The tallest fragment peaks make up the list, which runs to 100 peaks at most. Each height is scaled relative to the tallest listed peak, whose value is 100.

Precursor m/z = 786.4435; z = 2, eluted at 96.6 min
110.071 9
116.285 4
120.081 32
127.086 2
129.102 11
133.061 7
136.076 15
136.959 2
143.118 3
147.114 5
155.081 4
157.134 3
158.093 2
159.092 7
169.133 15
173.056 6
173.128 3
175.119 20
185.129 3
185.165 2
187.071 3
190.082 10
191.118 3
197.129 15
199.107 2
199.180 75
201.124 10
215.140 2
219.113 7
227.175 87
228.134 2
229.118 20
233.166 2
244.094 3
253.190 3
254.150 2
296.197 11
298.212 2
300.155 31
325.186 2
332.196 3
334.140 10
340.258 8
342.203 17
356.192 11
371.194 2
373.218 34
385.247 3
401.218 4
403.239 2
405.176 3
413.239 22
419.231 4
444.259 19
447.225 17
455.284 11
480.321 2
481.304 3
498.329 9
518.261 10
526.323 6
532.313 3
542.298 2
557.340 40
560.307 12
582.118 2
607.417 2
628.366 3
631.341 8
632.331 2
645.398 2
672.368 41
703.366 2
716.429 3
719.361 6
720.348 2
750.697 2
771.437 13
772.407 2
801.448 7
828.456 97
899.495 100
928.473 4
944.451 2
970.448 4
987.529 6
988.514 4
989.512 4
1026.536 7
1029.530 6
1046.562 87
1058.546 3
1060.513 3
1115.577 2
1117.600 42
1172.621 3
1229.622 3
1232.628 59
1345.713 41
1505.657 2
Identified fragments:
y1	175.119
y3	373.218
y4	444.259
y5	557.340
y6	672.368
y7	771.437
y8	828.456
y9	899.495
y10	1046.562
y11	1117.600
y12	1232.628
y13	1345.713
b2	227.175
b3	340.258
b4	455.284
b5	526.323
b8	801.448
y1-NH3	158.093
y3-NH3	356.192
y10-NH3	1029.530
a2	199.180
a5	498.329
int LA-CO	157.134
int LA	185.129
int DA	187.071
int AF-CO	191.118
int PT	199.107
int LD-CO	201.124
int AF	219.113
int AGV	228.134
int LD	229.118
int LDA	300.155
int DAF	334.140
int LLD	342.203
int DAFA	405.176
int LLDA	413.239
int LDAF	447.225
immonium F	120.081
Putative peptide: LLLDAFAGVDLAPTR
Est. probability: 0.99
Could also be: none close
Chemical formula: C72H118N18O21; Mass error: +0.4 ppm; Matched intensity: 78%; Cleavages seen: 12 of 14; Order not fixed by the main ion series: P13-T14

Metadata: The sample was sourced from Paracoccus denitrificans SD1. Conditions of this sample: material: cells. Digestion: trypsin. MS/MS on Orbitrap Exploris 480, fragmentation by HCD.